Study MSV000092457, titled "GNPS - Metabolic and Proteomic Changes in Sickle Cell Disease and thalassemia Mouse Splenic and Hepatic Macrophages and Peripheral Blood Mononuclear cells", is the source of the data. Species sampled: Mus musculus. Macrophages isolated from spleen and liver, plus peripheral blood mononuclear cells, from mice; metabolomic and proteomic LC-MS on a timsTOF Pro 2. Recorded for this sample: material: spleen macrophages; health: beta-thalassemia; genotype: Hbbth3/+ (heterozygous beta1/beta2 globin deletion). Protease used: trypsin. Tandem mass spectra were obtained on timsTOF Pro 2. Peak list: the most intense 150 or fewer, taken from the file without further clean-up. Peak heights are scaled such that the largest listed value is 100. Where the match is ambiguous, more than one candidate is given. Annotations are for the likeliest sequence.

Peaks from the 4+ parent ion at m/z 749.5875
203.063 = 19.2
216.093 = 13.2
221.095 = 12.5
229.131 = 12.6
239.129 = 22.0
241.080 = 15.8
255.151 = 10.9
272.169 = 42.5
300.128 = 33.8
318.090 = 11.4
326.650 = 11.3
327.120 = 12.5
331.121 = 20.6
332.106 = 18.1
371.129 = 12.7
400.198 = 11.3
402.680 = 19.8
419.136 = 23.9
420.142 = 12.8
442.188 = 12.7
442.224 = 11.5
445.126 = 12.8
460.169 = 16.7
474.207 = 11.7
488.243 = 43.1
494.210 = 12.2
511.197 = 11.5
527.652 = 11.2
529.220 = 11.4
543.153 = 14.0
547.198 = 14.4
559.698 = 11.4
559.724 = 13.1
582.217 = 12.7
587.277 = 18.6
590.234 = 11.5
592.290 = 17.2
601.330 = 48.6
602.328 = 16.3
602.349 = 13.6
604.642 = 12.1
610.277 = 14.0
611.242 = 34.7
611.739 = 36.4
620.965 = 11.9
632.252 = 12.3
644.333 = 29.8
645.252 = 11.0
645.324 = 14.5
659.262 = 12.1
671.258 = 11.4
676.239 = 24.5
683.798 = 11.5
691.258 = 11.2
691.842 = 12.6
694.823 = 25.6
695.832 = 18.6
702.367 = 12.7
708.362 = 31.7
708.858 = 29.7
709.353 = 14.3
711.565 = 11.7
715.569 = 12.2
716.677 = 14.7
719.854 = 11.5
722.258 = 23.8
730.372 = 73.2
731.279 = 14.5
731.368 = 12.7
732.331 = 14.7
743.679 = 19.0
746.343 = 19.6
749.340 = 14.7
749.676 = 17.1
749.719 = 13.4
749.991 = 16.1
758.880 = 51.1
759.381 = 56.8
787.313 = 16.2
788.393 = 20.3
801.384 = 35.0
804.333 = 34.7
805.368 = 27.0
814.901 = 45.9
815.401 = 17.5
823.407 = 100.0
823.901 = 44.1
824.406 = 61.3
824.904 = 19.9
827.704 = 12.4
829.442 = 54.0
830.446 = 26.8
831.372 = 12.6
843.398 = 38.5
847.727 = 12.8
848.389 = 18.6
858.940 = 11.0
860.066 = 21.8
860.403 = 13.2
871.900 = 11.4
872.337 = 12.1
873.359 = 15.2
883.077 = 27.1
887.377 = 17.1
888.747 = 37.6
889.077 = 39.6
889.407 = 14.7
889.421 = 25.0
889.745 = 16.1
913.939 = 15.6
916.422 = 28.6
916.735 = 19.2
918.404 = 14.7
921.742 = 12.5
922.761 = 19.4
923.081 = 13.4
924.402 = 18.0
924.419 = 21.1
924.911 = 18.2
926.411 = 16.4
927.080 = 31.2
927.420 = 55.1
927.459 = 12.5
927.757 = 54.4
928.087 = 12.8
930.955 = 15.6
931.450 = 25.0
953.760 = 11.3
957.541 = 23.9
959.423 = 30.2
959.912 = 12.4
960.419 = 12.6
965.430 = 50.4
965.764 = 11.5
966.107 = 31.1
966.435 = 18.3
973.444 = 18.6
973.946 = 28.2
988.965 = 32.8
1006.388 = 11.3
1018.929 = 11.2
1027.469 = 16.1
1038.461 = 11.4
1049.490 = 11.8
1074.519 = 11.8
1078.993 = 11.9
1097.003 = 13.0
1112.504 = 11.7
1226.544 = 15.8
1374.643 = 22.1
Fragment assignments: 272.169 y2 | 318.090 internal-DDS | 332.106 b3 | 419.136 b4 | 420.142 b4 13C | 460.169 internal-DSQE | 488.243 y4 | 547.198 b5 | 559.698 b10-17^2 | 601.330 y5 | 602.328 y5 13C | 611.739 b11^2 | 620.965 y16^3 | 644.333 y11^2 | 676.239 b6 | 708.362 y12^2 | 708.858 y12^2 13C | 730.372 y6 | 731.279 b13-18^2 | 758.880 y13^2 | 759.381 y13^2 13C | 787.313 b7-17 | 804.333 b7 | 814.901 y14-17^2 | 815.401 y14-17^2 13C | 823.407 y14^2 | 823.901 y14^2 13C | 824.406 y14^2 13C2 | 824.904 y14^2 13C3 | 829.442 y7 | 830.446 y7 13C | 887.377 b8-18 | 888.747 y23^3 | 889.077 y23^3 13C | 889.407 y23^3 13C2 | 889.745 y23^3 13C3 | 927.080 y24^3 | 927.420 y24^3 13C | 927.757 y24^3 13C2 | 928.087 y24^3 13C3 | 930.955 y16^2 | 931.450 y16^2 13C | 957.541 y8 | 965.430 y25^3 | 965.764 y25^3 13C | 966.107 y25^3 13C2 | 966.435 y25^3 13C3
Candidate sequences:
#1 TDDSQEKTDDSQETQDSQKVELSEPR (secure, 99%)
Mods: none; Elemental formula: C118H191N35O56; Error: +1.2 ppm; Explained intensity: 47%; Bond coverage: 19 of 25; Residues the ladder does not order: T8-D10, D16-Q18, S23-E24, P25-R26